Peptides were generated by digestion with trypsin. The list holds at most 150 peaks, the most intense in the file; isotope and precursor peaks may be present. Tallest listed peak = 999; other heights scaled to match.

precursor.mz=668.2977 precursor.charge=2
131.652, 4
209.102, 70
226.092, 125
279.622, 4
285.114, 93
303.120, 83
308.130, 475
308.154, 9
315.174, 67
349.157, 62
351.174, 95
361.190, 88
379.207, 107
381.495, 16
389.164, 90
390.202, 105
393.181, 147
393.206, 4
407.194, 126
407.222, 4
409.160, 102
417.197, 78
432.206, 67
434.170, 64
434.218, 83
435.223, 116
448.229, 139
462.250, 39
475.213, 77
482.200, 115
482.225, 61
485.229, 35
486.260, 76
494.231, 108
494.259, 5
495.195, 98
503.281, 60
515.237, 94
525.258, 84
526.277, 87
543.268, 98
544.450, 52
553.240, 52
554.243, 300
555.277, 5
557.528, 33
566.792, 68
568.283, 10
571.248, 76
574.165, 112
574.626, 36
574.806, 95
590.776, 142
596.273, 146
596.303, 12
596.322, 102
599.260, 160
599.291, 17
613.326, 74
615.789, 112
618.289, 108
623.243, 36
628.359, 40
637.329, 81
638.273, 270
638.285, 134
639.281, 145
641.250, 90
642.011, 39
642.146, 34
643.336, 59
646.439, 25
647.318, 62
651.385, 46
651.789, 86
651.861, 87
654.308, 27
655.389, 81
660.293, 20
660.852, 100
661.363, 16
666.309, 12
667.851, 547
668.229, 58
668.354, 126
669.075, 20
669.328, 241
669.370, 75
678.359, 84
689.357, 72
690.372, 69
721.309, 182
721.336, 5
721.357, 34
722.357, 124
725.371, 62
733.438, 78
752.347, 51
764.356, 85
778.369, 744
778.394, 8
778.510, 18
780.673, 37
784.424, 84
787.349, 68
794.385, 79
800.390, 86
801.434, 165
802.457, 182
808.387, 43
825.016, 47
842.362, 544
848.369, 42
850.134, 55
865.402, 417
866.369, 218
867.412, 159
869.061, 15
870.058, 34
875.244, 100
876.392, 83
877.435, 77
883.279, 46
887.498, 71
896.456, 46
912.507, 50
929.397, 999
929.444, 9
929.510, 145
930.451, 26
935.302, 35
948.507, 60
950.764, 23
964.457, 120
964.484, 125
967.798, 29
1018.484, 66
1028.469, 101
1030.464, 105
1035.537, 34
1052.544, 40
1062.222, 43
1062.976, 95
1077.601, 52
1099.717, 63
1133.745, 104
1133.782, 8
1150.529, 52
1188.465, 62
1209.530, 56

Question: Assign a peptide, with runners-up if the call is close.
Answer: SGYVSGFGM(ox)AMGR (prob. 90%); else SGYVSGFGMAM(ox)GR (prob. 5%)
The site of the modification is ambiguous.

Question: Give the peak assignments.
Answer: 308.130 (b3); 393.181 (y7^2); 407.194 (b4); 417.197 (y4-NH3); 434.218 (y4); 494.231 (b5); 596.273 (y11^2); 638.273 (y6); 639.281 (y6+i); 778.369 (y8-CH4SO); 842.362 (y8); 865.402 (y9-CH4SO); 929.397 (y9); 1028.469 (y10)

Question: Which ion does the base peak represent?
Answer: The peak at m/z 929.397 belongs to y9, i.e. the last 9 residues (SGFGMAMGR), charge 1+.

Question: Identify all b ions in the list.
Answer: b3, b4 and b5.

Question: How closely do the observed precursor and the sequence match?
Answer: The expected m/z is 668.2946, making the error +4.6 ppm.

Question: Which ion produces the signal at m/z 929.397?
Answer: At m/z 929.397: y9, corresponding to the last 9 residues (SGFGMAMGR), charge 1+.